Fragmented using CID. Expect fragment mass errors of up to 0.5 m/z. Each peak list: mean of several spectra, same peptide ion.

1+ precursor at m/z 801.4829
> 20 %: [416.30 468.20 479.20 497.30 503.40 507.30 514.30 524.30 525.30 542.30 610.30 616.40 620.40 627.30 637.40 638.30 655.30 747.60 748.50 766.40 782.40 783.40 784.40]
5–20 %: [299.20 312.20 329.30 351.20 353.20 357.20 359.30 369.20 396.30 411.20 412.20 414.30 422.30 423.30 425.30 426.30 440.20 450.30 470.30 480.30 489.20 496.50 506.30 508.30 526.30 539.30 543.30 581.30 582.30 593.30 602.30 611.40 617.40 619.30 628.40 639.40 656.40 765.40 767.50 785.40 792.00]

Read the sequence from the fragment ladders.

Neutral precursor mass: 800.476 Da, from m/z 801.4829 at charge 1+.

y ladder, read from the C-terminal end, beginning with water plus a proton (19.018):
y ion 359.30: +340.28 = residues not identified by this step
y ion 416.30: +57.00 = G
y ion 503.40: +87.10 = S
y ion 616.40: +113.00 = L/I
Step from the last y ion to MH+: 185.08 = a gap that may be A + N, or G + K/Q (this step gives no order)

In the b series, reading runs from the N-terminus and begins at a proton (1.007):
b ion 299.20: +298.19 = residues not identified by this step
b ion 542.30: +243.10 = a gap that may be D + K/Q, or E + N, or G + W, or R + S (this step gives no order)
b ion 655.30: +113.00 = L/I
MH+ minus water minus the last b ion: 128.17 = K/Q

The complement of y 359.30 lies 99.11 from b 542.30: V

Putting the steps together: [185.08]LSGVL(K/Q). This is not a full sequence. I and L are not distinguished.

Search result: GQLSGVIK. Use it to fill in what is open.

185.08: GQ, 185.080 by calculation
Peptide mass: 800.476 Da (calculated).

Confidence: 99%
What each peak is:
299.20 → b_3
359.30 → y_3
416.30 → y_4
425.30 → b_5-18
503.40 → y_5
514.30 → a_6
524.30 → b_6-18
542.30 → b_6
543.30 → b_6 isotope
616.40 → y_6
617.40 → y_6 isotope
637.40 → b_7-18
655.30 → b_7
656.40 → b_7 isotope
783.40 → p-18